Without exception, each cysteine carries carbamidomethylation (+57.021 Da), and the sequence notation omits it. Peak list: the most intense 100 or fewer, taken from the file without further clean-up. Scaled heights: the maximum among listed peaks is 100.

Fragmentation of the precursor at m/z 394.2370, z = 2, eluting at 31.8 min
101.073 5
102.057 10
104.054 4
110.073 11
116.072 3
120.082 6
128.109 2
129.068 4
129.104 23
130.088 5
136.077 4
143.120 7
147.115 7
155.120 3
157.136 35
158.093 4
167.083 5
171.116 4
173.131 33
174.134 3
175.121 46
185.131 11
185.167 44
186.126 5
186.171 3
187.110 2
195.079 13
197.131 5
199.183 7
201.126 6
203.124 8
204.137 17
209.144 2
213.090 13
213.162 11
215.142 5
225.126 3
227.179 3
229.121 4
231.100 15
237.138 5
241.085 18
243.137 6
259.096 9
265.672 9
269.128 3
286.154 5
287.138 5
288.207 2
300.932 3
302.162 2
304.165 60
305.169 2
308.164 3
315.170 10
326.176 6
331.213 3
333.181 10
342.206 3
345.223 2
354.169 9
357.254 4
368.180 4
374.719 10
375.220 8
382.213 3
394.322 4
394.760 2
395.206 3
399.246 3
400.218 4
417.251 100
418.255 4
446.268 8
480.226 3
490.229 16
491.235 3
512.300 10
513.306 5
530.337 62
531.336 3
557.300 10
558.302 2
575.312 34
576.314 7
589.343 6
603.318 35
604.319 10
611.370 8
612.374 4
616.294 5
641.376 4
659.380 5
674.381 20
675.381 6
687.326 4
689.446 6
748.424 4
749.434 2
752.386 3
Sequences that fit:
  IVEIEGK - firm, 99%
Modified residues: none | Chemical formula: C35H62N8O12 | Precursor mass error: +13.6 ppm | Backbone bonds with an ion: 6 of 6 | Stretches of unproven order: none
Peak identities: imm E 102.057; y(1)-H2O 129.104; y(1)-NH3 130.088; y(1) 147.115; a(2) 185.167; y(2)-H2O 186.126; a(2) 13C 186.171; y(2)-NH3 187.110; y(2) 204.137; b(2) 213.162; y(3)-H2O 315.170; y(3) 333.181; b(3) 342.206; y(4) 446.268; y(5)-H2O 557.300; y(5)-H2O 13C 558.302; y(5) 575.312; y(5) 13C 576.314; y(6) 674.381; y(6) 13C 675.381

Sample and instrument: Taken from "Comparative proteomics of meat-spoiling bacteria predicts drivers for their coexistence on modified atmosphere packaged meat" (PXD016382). Sample details: material: bacterial cells; medium: meat simulation medium; time: exponential growth phase. Digested with trypsin. Peptides were fragmented with HCD and the spectra were recorded on Q Exactive HF-X.